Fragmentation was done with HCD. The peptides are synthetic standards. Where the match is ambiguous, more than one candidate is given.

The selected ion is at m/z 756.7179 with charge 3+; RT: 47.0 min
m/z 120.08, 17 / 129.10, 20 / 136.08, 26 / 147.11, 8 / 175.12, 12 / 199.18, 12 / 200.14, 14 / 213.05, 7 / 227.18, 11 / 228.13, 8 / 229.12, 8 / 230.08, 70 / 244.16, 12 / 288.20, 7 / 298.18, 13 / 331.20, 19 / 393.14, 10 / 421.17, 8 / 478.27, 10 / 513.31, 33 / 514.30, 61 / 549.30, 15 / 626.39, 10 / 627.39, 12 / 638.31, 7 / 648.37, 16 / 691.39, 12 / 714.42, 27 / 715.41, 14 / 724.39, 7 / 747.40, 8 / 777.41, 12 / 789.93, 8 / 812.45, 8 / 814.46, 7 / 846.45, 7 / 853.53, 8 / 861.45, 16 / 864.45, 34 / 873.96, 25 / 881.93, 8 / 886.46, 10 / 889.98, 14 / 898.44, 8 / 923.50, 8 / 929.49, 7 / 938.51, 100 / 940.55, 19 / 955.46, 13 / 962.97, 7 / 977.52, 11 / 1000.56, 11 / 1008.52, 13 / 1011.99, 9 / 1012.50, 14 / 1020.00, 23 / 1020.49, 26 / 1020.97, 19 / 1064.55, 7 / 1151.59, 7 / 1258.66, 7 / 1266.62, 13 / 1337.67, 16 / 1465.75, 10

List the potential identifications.
DNYPSILKADSSLSEVAFSPK (prob. 99%)

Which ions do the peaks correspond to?
120.08  imm(F)
129.10  y1-H2O
136.08  imm(Y)
147.11  y1
199.18  internal-IL-CO
200.14  internal-KA
213.05  b2-NH3
227.18  internal-IL
229.12  internal-EV
230.08  b2
244.16  y2
298.18  internal-PSI
331.20  y3
393.14  b3
478.27  y4
549.30  y5
648.37  y6
777.41  y7
789.93  y15++
864.45  y8
889.98  y17++
929.49  y18-H2O++
938.51  y18++
977.52  y9
1064.55  y10
1151.59  y11
1266.62  y12
1337.67  y13
1465.75  y14

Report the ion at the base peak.
The peak at m/z 938.51 is y18++: the last 18 residues (PSILKADSSLSEVAFSPK), charge 2+.

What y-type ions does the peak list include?
y1, y2, y3, y4, y5, y6, y7, y8, y9, y10, y11, y12, y13, y14, y15, y17 and y18.

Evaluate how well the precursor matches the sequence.
Computed m/z 756.7180, giving -0.1 ppm error.